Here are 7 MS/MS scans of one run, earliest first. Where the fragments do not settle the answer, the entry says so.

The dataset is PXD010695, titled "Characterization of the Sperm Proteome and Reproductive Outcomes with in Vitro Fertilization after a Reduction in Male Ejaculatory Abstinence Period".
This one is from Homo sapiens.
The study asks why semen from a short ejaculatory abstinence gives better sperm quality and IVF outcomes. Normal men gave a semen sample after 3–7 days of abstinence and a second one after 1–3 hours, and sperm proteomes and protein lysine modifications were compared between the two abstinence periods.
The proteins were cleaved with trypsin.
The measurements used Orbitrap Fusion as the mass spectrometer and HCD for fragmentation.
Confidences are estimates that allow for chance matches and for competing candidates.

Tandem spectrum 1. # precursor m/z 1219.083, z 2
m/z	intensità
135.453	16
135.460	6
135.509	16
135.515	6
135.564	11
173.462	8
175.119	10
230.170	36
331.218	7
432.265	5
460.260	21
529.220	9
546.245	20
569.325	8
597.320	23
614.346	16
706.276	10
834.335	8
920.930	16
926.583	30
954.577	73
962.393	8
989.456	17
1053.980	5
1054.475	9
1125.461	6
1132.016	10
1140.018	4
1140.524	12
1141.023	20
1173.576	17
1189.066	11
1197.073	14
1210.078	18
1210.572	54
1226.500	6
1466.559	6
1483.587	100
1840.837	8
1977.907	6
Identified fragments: 175.119 -> y1, 546.245 -> y4, 706.276 -> y5, 834.335 -> y6, 962.393 -> y7, 1125.461 -> y8, 1226.500 -> y9, 1483.587 -> y11, 1840.837 -> y12, 920.930 -> y12++, 1977.907 -> y13, 989.456 -> y13++, 1053.980 -> y14++, 331.218 -> b1, 460.260 -> b2, 597.320 -> b3, 954.577 -> b4, 1132.016 -> b14++, 529.220 -> y4-NH3, 1466.559 -> y11-NH3, 432.265 -> a2, 569.325 -> a3, 926.583 -> a4, 1210.078 -> prec-H2O++, 1210.572 -> prec-NH3++, 230.170 -> intact tag, 1054.475 -> y14++ isotope
Likeliest peptide: (+229.16)-TEHK(+229.16)PC(+57.02)TYQQC(+57.02)PC(+57.02)NR
Confidence: 99%
Other possibilities: none found
Cleavages seen: 11 of 14 | From protein: Protein MENT (MENT, Q9BUN1)

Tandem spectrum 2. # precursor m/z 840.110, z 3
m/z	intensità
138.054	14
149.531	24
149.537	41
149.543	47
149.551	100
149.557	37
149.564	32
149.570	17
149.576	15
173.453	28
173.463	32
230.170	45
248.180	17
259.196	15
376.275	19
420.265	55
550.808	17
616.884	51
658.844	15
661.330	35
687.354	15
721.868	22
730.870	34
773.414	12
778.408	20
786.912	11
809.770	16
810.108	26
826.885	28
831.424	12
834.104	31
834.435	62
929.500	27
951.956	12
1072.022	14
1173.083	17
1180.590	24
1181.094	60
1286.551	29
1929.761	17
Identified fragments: 376.275 -> y1, 616.884 -> y6++, 929.500 -> y11++, 661.330 -> b3, 1286.551 -> b8, 1072.022 -> b13++, 834.104 -> prec-H2O+++, 834.435 -> prec-NH3+++, 230.170 -> intact tag
Likeliest peptide: (+229.16)-C(+57.02)RDHC(+57.02)NVDEK(+229.16)EIQK(+229.16)
Confidence: 60%
Other possibilities: none found

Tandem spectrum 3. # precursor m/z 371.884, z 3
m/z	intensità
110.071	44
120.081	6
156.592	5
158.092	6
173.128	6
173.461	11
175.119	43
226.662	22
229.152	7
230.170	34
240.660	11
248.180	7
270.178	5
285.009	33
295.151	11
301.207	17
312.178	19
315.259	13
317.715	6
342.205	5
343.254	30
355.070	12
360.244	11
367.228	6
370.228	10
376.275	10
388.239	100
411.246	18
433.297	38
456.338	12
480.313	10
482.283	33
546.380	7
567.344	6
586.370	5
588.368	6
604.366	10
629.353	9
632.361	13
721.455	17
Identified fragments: 175.119 -> y1, 312.178 -> y2, 156.592 -> y2++, 411.246 -> y3, 482.283 -> y4, 629.353 -> y5, 301.207 -> b1, 388.239 -> b2, 632.361 -> b4, 158.092 -> y1-NH3, 295.151 -> y2-NH3, 370.228 -> b2-H2O, 360.244 -> a2, 604.366 -> a4, 110.071 -> Imm-H, 120.081 -> Imm-F, 230.170 -> intact tag
Likeliest peptide: (+229.16)-ASPFAVHR
Confidence: 99%
Other possibilities: none found
Cleavages seen: 7 of 7 | From protein: von Willebrand factor A domain-containing protein 5B2 (VWA5B2, Q8N398)

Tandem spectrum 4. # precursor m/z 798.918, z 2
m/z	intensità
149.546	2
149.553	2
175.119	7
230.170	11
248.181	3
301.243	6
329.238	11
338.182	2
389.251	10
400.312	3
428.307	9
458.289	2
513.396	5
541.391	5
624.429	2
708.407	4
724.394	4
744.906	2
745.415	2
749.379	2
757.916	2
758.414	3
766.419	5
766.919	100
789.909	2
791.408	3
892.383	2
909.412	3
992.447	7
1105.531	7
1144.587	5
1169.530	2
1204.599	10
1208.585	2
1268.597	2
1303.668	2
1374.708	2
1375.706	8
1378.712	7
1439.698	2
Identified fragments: 175.119 -> y1, 389.251 -> y3, 749.379 -> y7, 909.412 -> y8, 1169.530 -> y10, 1268.597 -> y11, 329.238 -> b1, 428.307 -> b2, 541.391 -> b3, 1208.585 -> b9, 892.383 -> y8-NH3, 992.447 -> y9-CH4SO, 1105.531 -> y10-CH4SO, 1204.599 -> y11-CH4SO, 624.429 -> b4-CH4SO, 1144.587 -> b9-CH4SO, 301.243 -> a1, 400.312 -> a2, 513.396 -> a3, 766.919 -> prec-CH4SO++, 789.909 -> prec-H2O++, 230.170 -> intact tag
Likeliest peptide: (+229.16)-VVIM(+15.99)C(+57.02)ASSDTIR
Confidence: 99%
Other possibilities: none found
Cleavages seen: 7 of 11 | From protein: Atrial natriuretic peptide receptor 3 (NPR3, P17342)

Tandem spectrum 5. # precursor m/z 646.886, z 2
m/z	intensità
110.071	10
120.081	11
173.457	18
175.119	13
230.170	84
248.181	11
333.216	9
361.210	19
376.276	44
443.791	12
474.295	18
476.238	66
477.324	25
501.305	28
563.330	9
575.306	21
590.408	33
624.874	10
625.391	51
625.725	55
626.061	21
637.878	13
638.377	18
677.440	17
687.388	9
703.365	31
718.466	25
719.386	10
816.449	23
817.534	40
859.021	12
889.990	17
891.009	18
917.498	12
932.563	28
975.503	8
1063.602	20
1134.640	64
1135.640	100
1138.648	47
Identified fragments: 376.276 -> y1, 477.324 -> y2, 590.408 -> y3, 718.466 -> y4, 817.534 -> y5, 932.563 -> y6, 361.210 -> b1, 476.238 -> b2, 575.306 -> b3, 703.365 -> b4, 816.449 -> b5, 917.498 -> b6, 333.216 -> a1, 637.878 -> prec-H2O++, 638.377 -> prec-NH3++, 230.170 -> intact tag
Likeliest peptide: (+229.16)-MDVQLTK(+229.16)
Confidence: 99%
Other possibilities: none found
Cleavages seen: 6 of 6 | From protein: Intermembrane lipid transfer protein VPS13C (VPS13C, Q709C8)

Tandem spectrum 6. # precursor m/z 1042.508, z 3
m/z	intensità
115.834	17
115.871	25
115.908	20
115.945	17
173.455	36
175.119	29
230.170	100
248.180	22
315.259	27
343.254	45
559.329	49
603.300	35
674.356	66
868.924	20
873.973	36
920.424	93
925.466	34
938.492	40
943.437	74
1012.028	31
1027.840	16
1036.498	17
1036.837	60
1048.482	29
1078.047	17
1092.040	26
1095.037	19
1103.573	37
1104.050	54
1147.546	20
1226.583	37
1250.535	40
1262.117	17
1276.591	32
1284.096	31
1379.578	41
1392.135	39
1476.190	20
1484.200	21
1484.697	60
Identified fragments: 175.119 -> y1, 603.300 -> y4, 943.437 -> y7, 1250.535 -> y9, 1379.578 -> y10, 868.924 -> y11++, 925.466 -> y12++, 1226.583 -> y17++, 1284.096 -> y18++, 1392.135 -> y20++, 343.254 -> b1, 559.329 -> b3, 674.356 -> b4, 920.424 -> b6, 1048.482 -> b7, 1147.546 -> b8, 1276.591 -> b9, 873.973 -> b11++, 938.492 -> b12++, 1012.028 -> b13++, 1092.040 -> b14++, 1262.117 -> b17++, 1476.190 -> b20++, 1095.037 -> y15-NH3++, 315.259 -> a1, 1036.498 -> prec-H2O+++, 1036.837 -> prec-NH3+++, 230.170 -> intact tag
Likeliest peptide: (+229.16)-ITDDMDQVELK(+229.16)EFC(+57.02)PNEQNWR
Confidence: 99%
Other possibilities: none found
Cleavages seen: 14 of 20 | From protein: DnaJ homolog subfamily A member 4 (DNAJA4, Q8WW22)

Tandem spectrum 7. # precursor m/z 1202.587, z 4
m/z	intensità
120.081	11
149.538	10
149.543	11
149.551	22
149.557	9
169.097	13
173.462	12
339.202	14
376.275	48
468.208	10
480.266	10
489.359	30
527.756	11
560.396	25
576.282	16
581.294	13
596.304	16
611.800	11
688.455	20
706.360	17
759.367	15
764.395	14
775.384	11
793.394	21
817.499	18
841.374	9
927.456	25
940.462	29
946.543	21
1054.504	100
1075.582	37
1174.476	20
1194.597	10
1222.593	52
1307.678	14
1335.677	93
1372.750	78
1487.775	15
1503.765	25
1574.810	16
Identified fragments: 376.275 -> y1, 489.359 -> y2, 560.396 -> y3, 688.455 -> y4, 817.499 -> y5, 946.543 -> y6, 1075.582 -> y7, 1372.750 -> y10, 1487.775 -> y11, 1574.810 -> y12, 480.266 -> b2, 706.360 -> b4, 793.394 -> b5, 940.462 -> b6, 1054.504 -> b7, 1222.593 -> b9, 1335.677 -> b10, 1503.765 -> b12, 775.384 -> b5-H2O, 1194.597 -> a9, 1307.678 -> a10, 169.097 -> internal PA, 339.202 -> internal PIQ, 468.208 -> internal PSGPE, 581.294 -> internal PSGPEI, 596.304 -> internal PIQQE, 759.367 -> internal PIQQEY, 120.081 -> Imm-F
Likeliest peptide: (+229.16)-YSPESFNPALPAPIQQEYPSGPEIMEMSDPTVEEEQALK(+229.16)
Confidence: 90%
Other possibilities: none found
Cleavages seen: 18 of 38 | From protein: Radial spoke head protein 6 homolog A (RSPH6A, Q9H0K4)